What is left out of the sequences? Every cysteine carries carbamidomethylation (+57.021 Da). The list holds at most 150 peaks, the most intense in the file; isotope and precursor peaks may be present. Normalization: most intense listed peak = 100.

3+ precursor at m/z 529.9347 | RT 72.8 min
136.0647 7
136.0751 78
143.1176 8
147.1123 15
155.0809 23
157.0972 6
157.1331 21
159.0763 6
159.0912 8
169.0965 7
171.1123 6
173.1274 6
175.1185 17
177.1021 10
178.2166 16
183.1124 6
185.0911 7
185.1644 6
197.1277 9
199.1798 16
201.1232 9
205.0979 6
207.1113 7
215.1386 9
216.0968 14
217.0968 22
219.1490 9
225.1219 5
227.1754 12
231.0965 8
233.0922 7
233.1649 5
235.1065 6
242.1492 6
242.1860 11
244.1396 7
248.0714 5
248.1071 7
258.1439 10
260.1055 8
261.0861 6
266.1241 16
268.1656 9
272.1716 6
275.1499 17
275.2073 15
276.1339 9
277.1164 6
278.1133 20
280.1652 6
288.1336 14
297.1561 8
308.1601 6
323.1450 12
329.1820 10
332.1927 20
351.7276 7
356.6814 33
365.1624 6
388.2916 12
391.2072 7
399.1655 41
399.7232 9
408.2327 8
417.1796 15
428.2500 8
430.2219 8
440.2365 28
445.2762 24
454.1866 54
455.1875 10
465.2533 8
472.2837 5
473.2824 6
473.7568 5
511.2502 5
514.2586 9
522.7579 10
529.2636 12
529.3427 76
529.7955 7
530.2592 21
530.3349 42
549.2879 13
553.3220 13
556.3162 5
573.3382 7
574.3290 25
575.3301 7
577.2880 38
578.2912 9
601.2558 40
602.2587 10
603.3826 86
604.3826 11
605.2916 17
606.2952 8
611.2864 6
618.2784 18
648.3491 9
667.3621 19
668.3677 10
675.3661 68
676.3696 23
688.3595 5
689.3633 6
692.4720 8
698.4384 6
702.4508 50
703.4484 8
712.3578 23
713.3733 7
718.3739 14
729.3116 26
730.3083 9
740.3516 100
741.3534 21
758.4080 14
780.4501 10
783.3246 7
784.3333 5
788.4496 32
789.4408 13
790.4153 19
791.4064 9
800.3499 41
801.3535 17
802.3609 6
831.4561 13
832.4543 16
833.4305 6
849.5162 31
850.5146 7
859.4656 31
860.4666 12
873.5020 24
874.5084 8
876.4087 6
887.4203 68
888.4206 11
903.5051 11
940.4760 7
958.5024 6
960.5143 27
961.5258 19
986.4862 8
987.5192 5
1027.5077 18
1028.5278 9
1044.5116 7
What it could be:
- HQGMFQALTEIGQK 99%
Chemical formula: C69H110N20O21S
Mass error: -3.3 ppm
Matched intensity: 20%
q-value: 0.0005
Organism: Homo sapiens
Observed mass: 1586.782 Da
Order taken from the database: H1-Q2, T9-E10, G12-Q13
Explained peaks:
147.11 y1
258.14 y2-NH3
266.12 b2
323.15 b3
329.18 y6-H2O++
332.19 y3
365.16 b6++
428.25 y4-NH3
445.28 y4
454.19 b4
455.19 b4 13C
601.26 b5
602.26 b5 13C
675.37 y6
676.37 y6 13C
729.31 b6
730.31 b6 13C
783.32 b7-NH3
784.33 b7-NH3 13C
788.45 y7
800.35 b7
801.35 b7 13C
802.36 b7 13C2

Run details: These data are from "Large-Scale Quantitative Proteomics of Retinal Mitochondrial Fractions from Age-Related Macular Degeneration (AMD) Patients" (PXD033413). This sample is of Homo sapiens origin. Conditions of this sample: material: retinal pigment epithelium, organelle-enriched fraction; clinical group: early AMD (Minnesota Grading System stage 2). The protease used was trypsin. Data acquired on Orbitrap Fusion Lumos.